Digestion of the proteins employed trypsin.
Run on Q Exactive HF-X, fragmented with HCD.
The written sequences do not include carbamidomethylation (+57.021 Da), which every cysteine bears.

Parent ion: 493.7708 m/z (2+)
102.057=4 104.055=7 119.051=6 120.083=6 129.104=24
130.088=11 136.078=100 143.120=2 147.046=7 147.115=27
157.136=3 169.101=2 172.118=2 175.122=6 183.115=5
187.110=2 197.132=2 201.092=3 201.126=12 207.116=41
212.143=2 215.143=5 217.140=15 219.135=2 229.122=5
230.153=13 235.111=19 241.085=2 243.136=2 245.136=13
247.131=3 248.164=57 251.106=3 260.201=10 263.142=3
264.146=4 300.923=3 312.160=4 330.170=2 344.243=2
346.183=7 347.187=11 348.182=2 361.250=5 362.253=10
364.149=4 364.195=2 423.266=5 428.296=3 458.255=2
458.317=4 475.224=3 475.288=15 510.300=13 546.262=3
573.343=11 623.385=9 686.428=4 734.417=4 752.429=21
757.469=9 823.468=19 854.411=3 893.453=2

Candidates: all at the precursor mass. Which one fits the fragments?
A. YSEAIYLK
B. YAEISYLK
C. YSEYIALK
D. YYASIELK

B - YAEISYLK.

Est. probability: 99%
Fragment assignments: 102.06 -> E immonium | 129.10 -> y1-H2O | 130.09 -> y1-NH3 | 136.08 -> Y immonium | 147.12 -> y1 | 183.12 -> internal IS-H2O | 201.09 -> internal AE | 201.13 -> internal IS | 207.12 -> a2 | 215.14 -> internal EI-CO | 235.11 -> b2 | 243.14 -> internal EI | 251.11 -> internal SY | 260.20 -> y2 | 312.16 -> internal EIS-H2O | 330.17 -> internal EIS | 346.18 -> internal ISY-H2O | 364.20 -> internal ISY | 423.27 -> y3 | 510.30 -> y4 | 546.26 -> b5-H2O | 623.39 -> y5 | 734.42 -> y6-H2O | 752.43 -> y6 | 823.47 -> y7